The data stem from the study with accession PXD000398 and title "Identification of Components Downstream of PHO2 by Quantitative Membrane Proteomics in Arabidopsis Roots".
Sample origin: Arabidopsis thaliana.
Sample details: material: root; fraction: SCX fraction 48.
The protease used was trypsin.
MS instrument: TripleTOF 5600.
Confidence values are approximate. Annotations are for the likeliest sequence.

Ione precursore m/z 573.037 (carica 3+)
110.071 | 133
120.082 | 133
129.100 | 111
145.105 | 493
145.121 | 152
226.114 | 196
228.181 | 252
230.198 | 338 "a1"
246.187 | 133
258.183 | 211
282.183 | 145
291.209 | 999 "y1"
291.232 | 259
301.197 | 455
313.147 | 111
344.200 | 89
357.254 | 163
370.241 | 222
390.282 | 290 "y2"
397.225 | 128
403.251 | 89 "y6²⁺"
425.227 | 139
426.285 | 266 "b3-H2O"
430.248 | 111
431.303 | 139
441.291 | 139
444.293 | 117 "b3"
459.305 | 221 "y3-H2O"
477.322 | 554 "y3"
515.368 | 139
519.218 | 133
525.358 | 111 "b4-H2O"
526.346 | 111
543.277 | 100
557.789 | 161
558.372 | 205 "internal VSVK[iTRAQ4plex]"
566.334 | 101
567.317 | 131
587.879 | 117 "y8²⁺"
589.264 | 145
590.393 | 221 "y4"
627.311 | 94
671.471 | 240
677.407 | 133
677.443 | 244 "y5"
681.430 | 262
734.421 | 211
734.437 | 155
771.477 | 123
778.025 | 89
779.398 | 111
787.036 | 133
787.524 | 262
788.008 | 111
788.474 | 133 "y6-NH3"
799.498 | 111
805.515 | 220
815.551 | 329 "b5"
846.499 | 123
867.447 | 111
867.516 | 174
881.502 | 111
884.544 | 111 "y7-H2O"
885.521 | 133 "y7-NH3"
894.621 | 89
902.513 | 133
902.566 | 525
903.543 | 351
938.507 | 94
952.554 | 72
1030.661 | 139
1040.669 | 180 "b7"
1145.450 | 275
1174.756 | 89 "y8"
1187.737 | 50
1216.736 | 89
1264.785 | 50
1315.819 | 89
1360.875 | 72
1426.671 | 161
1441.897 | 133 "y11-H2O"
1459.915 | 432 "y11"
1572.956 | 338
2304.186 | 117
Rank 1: [iTRAQ4plex]-LVSVK[iTRAQ4plex]PQSISVK[iTRAQ4plex]
Confidence: secure, 99%
Competing matches: -
Modifications: an iTRAQ 4-plex tag on the N-terminus, an iTRAQ 4-plex tag on K5 and an iTRAQ 4-plex tag on K12
Formula: C70[13C]9H141N18[15N]3O20
Intensity explained: 34%
Cleavages seen: 10 of 11
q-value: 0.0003
Precursor neutral mass: 1716.089 Da